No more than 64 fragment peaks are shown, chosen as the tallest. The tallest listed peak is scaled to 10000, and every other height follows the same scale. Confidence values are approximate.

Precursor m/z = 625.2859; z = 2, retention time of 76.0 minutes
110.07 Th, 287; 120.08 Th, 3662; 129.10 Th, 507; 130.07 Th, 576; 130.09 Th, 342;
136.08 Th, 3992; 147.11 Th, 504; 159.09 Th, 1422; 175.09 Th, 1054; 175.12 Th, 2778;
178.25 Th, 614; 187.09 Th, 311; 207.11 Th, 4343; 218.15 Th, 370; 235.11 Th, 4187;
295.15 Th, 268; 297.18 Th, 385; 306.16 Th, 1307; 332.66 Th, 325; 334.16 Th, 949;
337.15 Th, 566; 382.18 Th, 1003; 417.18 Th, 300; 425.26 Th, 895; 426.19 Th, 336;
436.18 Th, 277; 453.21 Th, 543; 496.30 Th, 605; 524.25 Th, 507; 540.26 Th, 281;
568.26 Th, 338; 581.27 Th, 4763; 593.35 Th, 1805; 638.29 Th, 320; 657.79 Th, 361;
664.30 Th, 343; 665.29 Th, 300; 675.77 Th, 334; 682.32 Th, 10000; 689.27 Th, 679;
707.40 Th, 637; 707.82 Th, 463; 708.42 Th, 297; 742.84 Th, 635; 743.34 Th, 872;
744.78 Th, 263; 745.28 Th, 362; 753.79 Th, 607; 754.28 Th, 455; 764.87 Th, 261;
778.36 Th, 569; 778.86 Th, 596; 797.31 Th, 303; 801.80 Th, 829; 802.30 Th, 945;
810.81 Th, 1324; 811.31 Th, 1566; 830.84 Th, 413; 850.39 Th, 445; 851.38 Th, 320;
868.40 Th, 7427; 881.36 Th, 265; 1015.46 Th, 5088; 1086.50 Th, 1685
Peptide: YAFWTGAYDR [almost certain, 99%]
Modified residues: none | Formula: C60H76N14O16 | Error: +0.7 ppm | Backbone bonds with an ion: 8 of 9 | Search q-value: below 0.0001 | From protein: 4Fe-4S ferredoxin, iron-sulfur binding protein (Moth_0814, Q2RKA8) | Location: 182-191 | Residues the ladder does not order: Y8-D9
Annotation: {"120.08": "imm(F)", "136.08": "imm(Y)", "159.09": "imm(W)", "175.12": "y1", "207.11": "a2", "235.11": "b2", "306.16": "int FW-CO", "332.66": "y6-H2O++", "334.16": "int FW", "382.18": "b3", "426.19": "y7-NH3++", "436.18": "y3-NH3", "453.21": "y3", "524.25": "y4", "540.26": "a4", "568.26": "b4", "581.27": "y5", "664.30": "y6-H2O", "665.29": "y6-NH3", "682.32": "y6", "850.39": "y7-H2O", "851.38": "y7-NH3", "868.40": "y7", "1015.46": "y8", "1086.50": "y9"}

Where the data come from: The sample was prepared from Moorella thermoacetica ATCC 39073. The sample: strain: ATCC 39073. The peptides result from digestion with trypsin. Peptides were fragmented with HCD and the spectra were recorded on Orbitrap Fusion Lumos.